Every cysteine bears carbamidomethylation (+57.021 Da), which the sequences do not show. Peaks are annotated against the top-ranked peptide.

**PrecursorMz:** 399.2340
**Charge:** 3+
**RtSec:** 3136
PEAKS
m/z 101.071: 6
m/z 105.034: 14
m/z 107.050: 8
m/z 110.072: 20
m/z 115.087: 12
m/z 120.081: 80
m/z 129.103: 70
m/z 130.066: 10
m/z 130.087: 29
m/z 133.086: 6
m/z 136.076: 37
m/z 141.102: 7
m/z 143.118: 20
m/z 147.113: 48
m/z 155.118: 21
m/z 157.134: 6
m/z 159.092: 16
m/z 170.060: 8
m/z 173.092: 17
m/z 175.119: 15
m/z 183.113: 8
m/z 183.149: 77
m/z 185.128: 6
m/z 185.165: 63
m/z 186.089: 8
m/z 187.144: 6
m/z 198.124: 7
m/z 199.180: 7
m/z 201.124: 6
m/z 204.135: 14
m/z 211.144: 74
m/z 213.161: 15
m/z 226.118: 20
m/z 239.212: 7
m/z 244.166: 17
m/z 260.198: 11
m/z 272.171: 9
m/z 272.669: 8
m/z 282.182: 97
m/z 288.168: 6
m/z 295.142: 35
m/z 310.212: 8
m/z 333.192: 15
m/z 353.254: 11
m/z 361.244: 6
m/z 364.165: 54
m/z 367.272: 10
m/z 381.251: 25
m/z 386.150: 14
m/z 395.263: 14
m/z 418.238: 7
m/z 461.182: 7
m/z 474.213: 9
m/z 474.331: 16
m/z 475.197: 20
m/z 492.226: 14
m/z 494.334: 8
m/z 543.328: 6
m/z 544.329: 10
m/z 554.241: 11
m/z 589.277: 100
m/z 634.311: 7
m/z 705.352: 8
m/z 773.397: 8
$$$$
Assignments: 589.277: y5, 282.182: internal PLA, 129.103: y1-18, 185.165: a2, 364.165: y3, 147.113: y1, 295.142: y5^2, 130.087: y1-17, 475.197: y4-17, 213.161: b2, 395.263: internal IPLA, 204.135: y2, 386.150: internal PQC, 492.226: y4, 474.213: y4-18, 494.334: b5, 773.397: y7, 310.212: b3, 101.071: immonium Q
Best hit: VIPLAIPQCGK (99%)
PTMs: only the fixed ones; Backbone bonds with an ion: 9 of 10; Taxon: Homo sapiens

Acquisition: Sample source (organism): Homo sapiens. Sample conditions: material: liver tissue; method: LC-MS/MS, Q Exactive HF. Cleaved with trypsin. Fragmentation was carried out by HCD.